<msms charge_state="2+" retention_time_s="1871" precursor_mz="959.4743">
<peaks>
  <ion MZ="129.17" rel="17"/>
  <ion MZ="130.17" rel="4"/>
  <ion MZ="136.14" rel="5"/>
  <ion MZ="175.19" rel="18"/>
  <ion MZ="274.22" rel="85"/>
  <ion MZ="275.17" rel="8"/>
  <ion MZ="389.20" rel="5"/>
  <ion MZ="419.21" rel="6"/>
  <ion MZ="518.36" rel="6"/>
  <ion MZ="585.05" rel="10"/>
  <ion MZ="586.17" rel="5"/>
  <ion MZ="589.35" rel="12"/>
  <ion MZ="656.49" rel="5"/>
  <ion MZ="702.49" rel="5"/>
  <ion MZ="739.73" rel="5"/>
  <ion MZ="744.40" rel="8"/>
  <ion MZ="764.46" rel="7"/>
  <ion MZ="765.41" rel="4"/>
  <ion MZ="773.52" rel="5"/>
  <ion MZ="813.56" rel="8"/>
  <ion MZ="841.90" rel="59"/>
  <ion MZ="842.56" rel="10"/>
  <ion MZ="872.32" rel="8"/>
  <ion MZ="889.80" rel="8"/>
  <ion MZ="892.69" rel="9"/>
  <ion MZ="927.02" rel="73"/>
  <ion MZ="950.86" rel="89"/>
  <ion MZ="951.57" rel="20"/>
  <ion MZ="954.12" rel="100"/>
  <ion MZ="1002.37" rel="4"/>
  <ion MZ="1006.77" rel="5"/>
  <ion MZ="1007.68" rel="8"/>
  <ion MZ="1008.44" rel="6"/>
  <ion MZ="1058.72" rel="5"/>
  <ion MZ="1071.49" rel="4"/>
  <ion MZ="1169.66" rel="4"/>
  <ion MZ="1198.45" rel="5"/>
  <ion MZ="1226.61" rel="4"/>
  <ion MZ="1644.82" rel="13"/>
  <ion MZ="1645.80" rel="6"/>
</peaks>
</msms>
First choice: REALQGSAWQVSSEDVR
Reliability: 0.90
Mods: none
Elemental formula: C80H128N26O29
Precursor mass error: -0.0 ppm
Matched intensity: 38%
Bonds covered: 6 of 16
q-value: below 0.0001
Species: Mus musculus
Fragment assignments:
m/z 129.17: a1
m/z 175.19: y1
m/z 274.22: y2
m/z 389.20: y3
m/z 518.36: y4
m/z 773.52: y7-H2O
m/z 813.56: b8
m/z 950.86: precursor-H2O^2+
m/z 1226.61: b11
m/z 1644.82: b15
m/z 1645.80: b15 M+1

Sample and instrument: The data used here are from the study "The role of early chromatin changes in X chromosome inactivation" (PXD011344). The sample material stems from Mus musculus. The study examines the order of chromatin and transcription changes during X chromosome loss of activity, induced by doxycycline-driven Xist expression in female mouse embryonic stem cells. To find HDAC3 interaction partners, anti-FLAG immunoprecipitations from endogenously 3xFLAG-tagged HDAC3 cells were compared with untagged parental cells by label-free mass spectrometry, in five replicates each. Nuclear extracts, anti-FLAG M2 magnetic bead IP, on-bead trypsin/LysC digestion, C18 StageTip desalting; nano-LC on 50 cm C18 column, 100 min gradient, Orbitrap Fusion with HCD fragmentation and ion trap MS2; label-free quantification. Experimental condition: strain: TX1072 female embryonic stem cell line or derived clone; material: embryonic stem cell nuclear extract; extract: anti-FLAG immunoprecipitation, on-bead digest. Protease for the digest: trypsin. The peptide ions were fragmented by HCD; the mass spectrometer was Orbitrap Fusion. Expect fragment mass errors of up to 0.5 m/z.